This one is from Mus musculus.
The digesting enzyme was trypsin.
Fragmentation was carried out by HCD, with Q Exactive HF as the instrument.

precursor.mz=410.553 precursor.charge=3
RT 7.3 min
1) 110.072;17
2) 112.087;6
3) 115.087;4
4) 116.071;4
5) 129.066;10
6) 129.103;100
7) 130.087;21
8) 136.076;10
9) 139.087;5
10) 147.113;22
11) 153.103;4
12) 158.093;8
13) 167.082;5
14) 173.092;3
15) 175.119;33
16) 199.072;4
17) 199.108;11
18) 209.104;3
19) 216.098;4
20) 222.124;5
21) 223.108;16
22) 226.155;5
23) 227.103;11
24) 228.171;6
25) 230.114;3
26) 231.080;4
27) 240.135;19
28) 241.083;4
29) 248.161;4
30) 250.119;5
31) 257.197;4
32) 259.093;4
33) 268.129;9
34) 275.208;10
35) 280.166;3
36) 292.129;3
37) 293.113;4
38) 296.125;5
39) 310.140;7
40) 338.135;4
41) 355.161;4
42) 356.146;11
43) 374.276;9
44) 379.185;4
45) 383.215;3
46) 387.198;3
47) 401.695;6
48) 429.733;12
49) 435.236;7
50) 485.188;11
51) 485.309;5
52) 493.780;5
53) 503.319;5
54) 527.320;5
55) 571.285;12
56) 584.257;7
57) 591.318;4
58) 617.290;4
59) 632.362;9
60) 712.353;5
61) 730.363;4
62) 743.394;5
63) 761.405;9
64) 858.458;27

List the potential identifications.
NEKPEEEVKK
Assignment confidence: firm

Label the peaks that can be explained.
- 129.103: y1-H2O
- 130.087: y1-NH3
- 147.113: y1
- 216.098: a2
- 257.197: y2-H2O
- 275.208: y2
- 338.135: internal PEE-H2O
- 355.161: b3-NH3
- 356.146: internal PEE
- 374.276: y3
- 429.733: y7^2+
- 485.188: internal PEEE
- 485.309: y4-H2O
- 493.780: y8^2+
- 503.319: y4
- 584.257: internal PEEEV
- 632.362: y5
- 712.353: internal PEEEVK
- 743.394: y6-H2O
- 761.405: y6
- 858.458: y7

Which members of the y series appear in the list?
y1, y2, y3, y4, y5, y6, y7 and y8.

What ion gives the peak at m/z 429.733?
The peak at m/z 429.733 comes from y7^2+, that is, the last 7 residues (PEEEVKK), charge 2+.

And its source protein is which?
Spliceosome-associated protein CWC27 homolog (Cwc27, Q3TKY6), residues 184 to 193.

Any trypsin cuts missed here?
missed=1; after K9.